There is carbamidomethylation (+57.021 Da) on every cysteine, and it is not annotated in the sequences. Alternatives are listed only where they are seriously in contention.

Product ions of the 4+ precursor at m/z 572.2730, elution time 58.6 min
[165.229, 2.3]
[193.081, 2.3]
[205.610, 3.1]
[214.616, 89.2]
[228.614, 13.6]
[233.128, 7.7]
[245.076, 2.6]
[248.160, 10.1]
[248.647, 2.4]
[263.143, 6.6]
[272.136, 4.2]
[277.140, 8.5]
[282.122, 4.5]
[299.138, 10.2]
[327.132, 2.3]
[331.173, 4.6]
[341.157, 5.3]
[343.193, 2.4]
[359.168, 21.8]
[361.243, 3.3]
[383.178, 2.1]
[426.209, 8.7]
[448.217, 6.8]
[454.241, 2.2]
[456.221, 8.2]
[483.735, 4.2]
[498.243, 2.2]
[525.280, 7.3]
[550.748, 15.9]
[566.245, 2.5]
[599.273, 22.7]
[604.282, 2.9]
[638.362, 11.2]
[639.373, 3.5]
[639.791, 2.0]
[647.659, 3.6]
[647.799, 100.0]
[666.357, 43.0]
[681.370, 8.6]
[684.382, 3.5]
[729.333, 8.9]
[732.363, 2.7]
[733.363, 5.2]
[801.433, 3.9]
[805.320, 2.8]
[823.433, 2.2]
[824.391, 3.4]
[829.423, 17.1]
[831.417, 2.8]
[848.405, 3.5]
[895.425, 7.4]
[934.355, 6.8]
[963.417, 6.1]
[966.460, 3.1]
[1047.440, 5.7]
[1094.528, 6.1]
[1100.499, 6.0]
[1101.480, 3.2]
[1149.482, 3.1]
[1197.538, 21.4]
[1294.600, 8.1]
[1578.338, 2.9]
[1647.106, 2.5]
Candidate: DRSPPLYYPPHDDNEELTK
Reliability: 0.99
Formula: C101H148N26O35
Calculated mass: 2285.0600 Da
Cleavages seen: 14 of 18
Protein's organism: Ramazzottius varieornatus
Order not fixed by the main ion series: D1-R2, N14-E16, T18-K19
Annotation:
[165.229, 2.3] [?]
[193.081, 2.3] [?]
[205.610, 3.1] [?]
[214.616, 89.2] [?]
[228.614, 13.6] [b4++]
[233.128, 7.7] [?]
[245.076, 2.6] [?]
[248.160, 10.1] [y2+]
[248.647, 2.4] [?]
[263.143, 6.6] [?]
[272.136, 4.2] [b2+]
[277.140, 8.5] [b5++]
[282.122, 4.5] [?]
[299.138, 10.2] [YY-CO internal]
[327.132, 2.3] [YY internal]
[331.173, 4.6] [a3+]
[341.157, 5.3] [b3-H2O+]
[343.193, 2.4] [?]
[359.168, 21.8] [b3+]
[361.243, 3.3] [y3+]
[383.178, 2.1] [?]
[426.209, 8.7] [?]
[448.217, 6.8] [?]
[454.241, 2.2] [?]
[456.221, 8.2] [b4+]
[483.735, 4.2] [?]
[498.243, 2.2] [?]
[525.280, 7.3] [?]
[550.748, 15.9] [y9++]
[566.245, 2.5] [?]
[599.273, 22.7] [y10++]
[604.282, 2.9] [?]
[638.362, 11.2] [a6+]
[639.373, 3.5] [?]
[639.791, 2.0] [?]
[647.659, 3.6] [?]
[647.799, 100.0] [y11++]
[666.357, 43.0] [b6+]
[681.370, 8.6] [?]
[684.382, 3.5] [?]
[729.333, 8.9] [y12++]
[732.363, 2.7] [?]
[733.363, 5.2] [y6+]
[801.433, 3.9] [?]
[805.320, 2.8] [?]
[823.433, 2.2] [?]
[824.391, 3.4] [?]
[829.423, 17.1] [b7+]
[831.417, 2.8] [?]
[848.405, 3.5] [y7+]
[895.425, 7.4] [?]
[934.355, 6.8] [?]
[963.417, 6.1] [y8+]
[966.460, 3.1] [?]
[1047.440, 5.7] [?]
[1094.528, 6.1] [?]
[1100.499, 6.0] [y9+]
[1101.480, 3.2] [?]
[1149.482, 3.1] [?]
[1197.538, 21.4] [y10+]
[1294.600, 8.1] [y11+]
[1578.338, 2.9] [?]
[1647.106, 2.5] [?]

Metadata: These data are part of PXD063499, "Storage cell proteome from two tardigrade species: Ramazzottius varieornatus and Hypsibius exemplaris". The study covers Ramazzottius varieornatus and Hypsibius exemplaris. Recorded for this sample: material: storage cells; treatment: starved 48 h. Cleavage enzyme: trypsin. MS/MS on Orbitrap Exploris 480, fragmentation by HCD.